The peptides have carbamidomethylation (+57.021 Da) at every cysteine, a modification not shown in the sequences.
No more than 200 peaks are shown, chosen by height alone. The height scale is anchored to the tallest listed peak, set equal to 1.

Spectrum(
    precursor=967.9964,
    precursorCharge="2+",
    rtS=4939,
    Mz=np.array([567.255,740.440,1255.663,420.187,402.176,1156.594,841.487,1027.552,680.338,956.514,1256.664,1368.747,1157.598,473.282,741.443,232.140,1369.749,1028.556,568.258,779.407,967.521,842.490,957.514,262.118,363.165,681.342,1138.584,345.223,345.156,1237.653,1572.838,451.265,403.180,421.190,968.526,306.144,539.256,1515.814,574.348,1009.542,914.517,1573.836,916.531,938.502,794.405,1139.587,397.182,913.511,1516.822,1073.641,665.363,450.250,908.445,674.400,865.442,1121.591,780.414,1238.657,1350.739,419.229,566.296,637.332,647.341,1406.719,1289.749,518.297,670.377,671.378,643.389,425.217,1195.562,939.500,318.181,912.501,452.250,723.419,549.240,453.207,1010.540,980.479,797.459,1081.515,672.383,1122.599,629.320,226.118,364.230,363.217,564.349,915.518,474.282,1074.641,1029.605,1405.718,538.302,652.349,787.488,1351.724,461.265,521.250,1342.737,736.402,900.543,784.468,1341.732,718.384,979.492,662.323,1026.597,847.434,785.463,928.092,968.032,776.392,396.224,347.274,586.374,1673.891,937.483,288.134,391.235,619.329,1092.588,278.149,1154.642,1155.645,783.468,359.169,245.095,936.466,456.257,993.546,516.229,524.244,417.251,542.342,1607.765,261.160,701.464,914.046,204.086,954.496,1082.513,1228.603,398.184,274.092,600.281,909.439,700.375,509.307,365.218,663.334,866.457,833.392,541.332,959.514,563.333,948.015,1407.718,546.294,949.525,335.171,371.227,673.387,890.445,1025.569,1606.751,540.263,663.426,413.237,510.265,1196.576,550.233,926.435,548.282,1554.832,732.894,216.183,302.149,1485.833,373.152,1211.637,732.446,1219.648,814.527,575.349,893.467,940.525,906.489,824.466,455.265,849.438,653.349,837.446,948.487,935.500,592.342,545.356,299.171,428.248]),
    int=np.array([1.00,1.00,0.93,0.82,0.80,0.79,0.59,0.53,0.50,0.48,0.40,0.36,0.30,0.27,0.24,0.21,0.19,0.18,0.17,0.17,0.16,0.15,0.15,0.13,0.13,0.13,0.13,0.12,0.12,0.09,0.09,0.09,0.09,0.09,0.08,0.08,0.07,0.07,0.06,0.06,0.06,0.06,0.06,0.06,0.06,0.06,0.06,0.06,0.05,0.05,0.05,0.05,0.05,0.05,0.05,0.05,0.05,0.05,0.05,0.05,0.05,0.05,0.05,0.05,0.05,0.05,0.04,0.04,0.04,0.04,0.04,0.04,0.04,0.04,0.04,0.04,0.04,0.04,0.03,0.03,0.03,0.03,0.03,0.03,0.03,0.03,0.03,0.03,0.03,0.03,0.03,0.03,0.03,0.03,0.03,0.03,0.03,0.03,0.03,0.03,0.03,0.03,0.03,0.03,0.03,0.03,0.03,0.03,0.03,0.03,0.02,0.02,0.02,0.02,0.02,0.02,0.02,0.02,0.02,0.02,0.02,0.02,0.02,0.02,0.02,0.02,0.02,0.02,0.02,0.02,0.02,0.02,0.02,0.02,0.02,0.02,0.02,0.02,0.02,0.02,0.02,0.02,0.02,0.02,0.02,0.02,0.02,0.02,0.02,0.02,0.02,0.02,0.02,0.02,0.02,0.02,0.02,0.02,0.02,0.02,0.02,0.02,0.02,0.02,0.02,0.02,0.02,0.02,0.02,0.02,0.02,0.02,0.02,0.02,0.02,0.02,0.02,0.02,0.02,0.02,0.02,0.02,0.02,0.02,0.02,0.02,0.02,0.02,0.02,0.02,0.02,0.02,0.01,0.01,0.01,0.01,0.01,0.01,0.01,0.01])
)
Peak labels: 232.140 [y2] | 345.223 [y3] | 473.282 [y4] | 643.389 [y6] | 740.440 [y7] | 841.487 [y8] | 956.514 [y9] | 1027.552 [y10] | 1156.594 [y11] | 1255.663 [y12] | 1368.747 [y13] | 1515.814 [y14] | 1572.838 [y15] | 1673.891 [y16] | 837.446 [y16^2] | 262.118 [b2] | 363.165 [b3] | 420.187 [b4] | 567.255 [b5] | 680.338 [b6] | 779.407 [b7] | 908.445 [b8] | 979.492 [b9] | 1195.562 [b11] | 456.257 [y4-NH3] | 723.419 [y7-NH3] | 824.466 [y8-NH3] | 938.502 [y9-H2O] | 1009.542 [y10-H2O] | 1138.584 [y11-H2O] | 1237.653 [y12-H2O] | 619.329 [y12-H2O^2] | 1350.739 [y13-H2O] | 1351.724 [y13-NH3] | 1554.832 [y15-H2O] | 345.156 [b3-H2O] | 402.176 [b4-H2O] | 549.240 [b5-H2O] | 662.323 [b6-H2O] | 890.445 [b8-H2O] | 335.171 [a3] | 539.256 [a5] | 261.160 [internal FI] | 288.134 [internal FTG-H2O] | 299.171 [internal GIQ] | 306.144 [internal FTG] | 318.181 [internal GFI] | 396.224 [internal PGIQ] | 413.237 [internal IVEA] | 417.251 [internal GFIV] | 419.229 [internal TGFI] | 509.307 [internal PGIQI] | 403.180 [b4-H2O+i] | 421.190 [b4+i] | 474.282 [y4+i] | 540.263 [a5+i] | 568.258 [b5+i] | 681.342 [b6+i] | 741.443 [y7+i] | 780.414 [b7+i] | 842.490 [y8+i] | 939.500 [y9-H2O+i] | 957.514 [y9+i] | 1010.540 [y10-H2O+i] | 1028.556 [y10+i] | 1139.587 [y11-H2O+i] | 1157.598 [y11+i] | 1238.657 [y12-H2O+i] | 1256.664 [y12+i] | 1369.749 [y13+i] | 1516.822 [y14+i] | 1573.836 [y15+i]
Putative IDs: {"[+43.0058]-AFTGFIVEADTPGIQIGR": "99%"}
Modifications: carbamylation on the N-terminus
Error: -6.0 ppm
Matched intensity: 77%
Backbone bonds with an ion: 14 of 17
Protein match: Medium-chain specific acyl-CoA dehydrogenase, mitochondrial (ACADM, P11310)
Observed mass: 1933.978 Da

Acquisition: The material is from Homo sapiens. Sample conditions: strain: BT-474; material: cultured breast cancer cells; extract: full proteome, hydrophilic strong anion exchange fractionation; fraction: 10. Enzymatic digestion was performed using trypsin. Spectra were acquired by HCD fragmentation.